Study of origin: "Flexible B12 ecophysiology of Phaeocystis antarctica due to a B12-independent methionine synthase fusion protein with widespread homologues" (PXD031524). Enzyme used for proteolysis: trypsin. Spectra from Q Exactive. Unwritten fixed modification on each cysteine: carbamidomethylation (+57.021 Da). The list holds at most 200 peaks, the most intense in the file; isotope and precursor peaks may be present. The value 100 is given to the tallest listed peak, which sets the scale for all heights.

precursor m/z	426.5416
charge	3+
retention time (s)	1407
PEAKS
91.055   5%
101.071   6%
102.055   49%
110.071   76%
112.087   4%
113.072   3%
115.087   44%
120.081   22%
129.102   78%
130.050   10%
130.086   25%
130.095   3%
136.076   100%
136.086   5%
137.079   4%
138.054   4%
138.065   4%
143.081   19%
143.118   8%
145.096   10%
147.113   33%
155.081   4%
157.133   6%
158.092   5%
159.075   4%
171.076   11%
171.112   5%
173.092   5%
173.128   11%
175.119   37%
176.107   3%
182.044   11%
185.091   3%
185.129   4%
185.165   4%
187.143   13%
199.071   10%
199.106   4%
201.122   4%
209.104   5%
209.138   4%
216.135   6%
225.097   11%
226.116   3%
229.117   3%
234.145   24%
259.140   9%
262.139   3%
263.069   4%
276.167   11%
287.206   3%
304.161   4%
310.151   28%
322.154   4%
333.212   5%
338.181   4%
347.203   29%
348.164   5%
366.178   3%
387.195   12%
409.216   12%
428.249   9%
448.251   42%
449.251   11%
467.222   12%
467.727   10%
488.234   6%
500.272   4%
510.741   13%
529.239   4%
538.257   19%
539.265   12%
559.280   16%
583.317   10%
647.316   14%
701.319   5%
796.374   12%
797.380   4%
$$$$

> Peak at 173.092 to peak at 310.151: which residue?
The distance between the peaks is 137.059, which fits the residue mass of histidine (H), 137.059.

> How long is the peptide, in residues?
11 residues in total.

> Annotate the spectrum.
175.119	y_1 +R
276.167	y_2 +T
347.203	y_3 +A
448.251	y_4 +T
173.092	b_2 +TA
310.151	b_3 +H
409.216	b_4 +V
538.257	b_5 +E
701.319	b_6 +Y
158.092	y_1-NH3
259.140	y_2-NH3
559.280	y_5-H2O
155.081	b_2-H2O
145.096	a_2
201.122	int(VE-CO)
209.104	int(AH)
229.117	int(VE)
348.164	int(HVE-H2O)
366.178	int(HVE)
529.239	int(HVEY)
102.055	E immonium
110.071	H immonium
112.087	R-NH3 immonium
136.076	Y immonium
137.079	Y immonium 13C
449.251	y_4 13C
539.265	b_5 13C

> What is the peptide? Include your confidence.
TAHVEYETATR - very strong, 99%

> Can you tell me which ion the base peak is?
Peak m/z 136.076 -> Y immonium: the immonium ion of tyrosine.

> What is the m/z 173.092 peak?
You are looking at b_2 at m/z 173.092, which corresponds to the first 2 residues (TA), charge 1+.

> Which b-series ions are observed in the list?
b2, b3, b4, b5 and b6.

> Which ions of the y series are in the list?
y1, y2, y3 and y4.